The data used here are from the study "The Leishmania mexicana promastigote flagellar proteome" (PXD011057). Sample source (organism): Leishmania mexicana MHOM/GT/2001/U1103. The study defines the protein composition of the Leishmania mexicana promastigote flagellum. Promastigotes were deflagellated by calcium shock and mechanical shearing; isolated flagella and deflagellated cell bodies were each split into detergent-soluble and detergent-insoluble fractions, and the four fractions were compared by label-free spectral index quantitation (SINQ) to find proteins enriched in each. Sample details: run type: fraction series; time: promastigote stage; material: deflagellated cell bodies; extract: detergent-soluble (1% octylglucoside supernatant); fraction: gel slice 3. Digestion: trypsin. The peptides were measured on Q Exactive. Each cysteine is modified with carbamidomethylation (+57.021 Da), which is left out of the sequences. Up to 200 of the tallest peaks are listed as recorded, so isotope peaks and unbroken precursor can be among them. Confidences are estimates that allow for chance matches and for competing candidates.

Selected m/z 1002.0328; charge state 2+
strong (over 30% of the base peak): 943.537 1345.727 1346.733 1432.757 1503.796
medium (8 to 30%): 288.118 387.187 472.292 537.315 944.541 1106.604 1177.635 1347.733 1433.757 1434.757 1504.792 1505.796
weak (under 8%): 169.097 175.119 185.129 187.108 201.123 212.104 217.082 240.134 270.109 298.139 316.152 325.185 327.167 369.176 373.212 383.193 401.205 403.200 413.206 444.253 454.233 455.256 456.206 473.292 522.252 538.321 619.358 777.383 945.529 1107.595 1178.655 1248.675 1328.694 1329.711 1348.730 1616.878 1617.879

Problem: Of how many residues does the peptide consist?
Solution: Peptide length = 19 residues.

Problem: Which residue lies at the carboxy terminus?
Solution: Arginine [R].

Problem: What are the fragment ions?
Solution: 175.119 [y1 +R], 472.292 [y4 +PSL], 619.358 [y5 +F], 943.537 [y8 +PNL], 1106.604 [y9 +Y], 1177.635 [y10 +A], 1248.675 [y11 +A], 1345.727 [y12 +P], 1432.757 [y13 +S], 1503.796 [y14 +A], 1616.878 [y15 +L], 187.108 [b2 +VS], 316.152 [b3 +E], 387.187 [b4 +A], 455.256 [y4-NH3], 1328.694 [y12-NH3], 169.097 [b2-H2O], 298.139 [b3-H2O], 369.176 [b4-H2O], 185.129 [AL internal], 201.123 [SL internal], 212.104 [PN internal], 217.082 [SE internal], 240.134 [PAA internal], 270.109 [SEA-H2O internal], 288.118 [SEA internal], 325.185 [PNL internal], 327.167 [ASPA internal], 401.205 [SEAL internal], 403.200 [PAAY internal], 473.292 [y4 iso1], 944.541 [y8 iso1], 1346.733 [y12 iso1], 1347.733 [y12 iso2], 1348.730 [y12 iso3], 1433.757 [y13 iso1], 1434.757 [y13 iso2], 1504.792 [y14 iso1], 1505.796 [y14 iso2], 1617.879 [y15 iso1]

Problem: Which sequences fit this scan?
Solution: VSEALASPAAYPNLFPSLR, probability 99%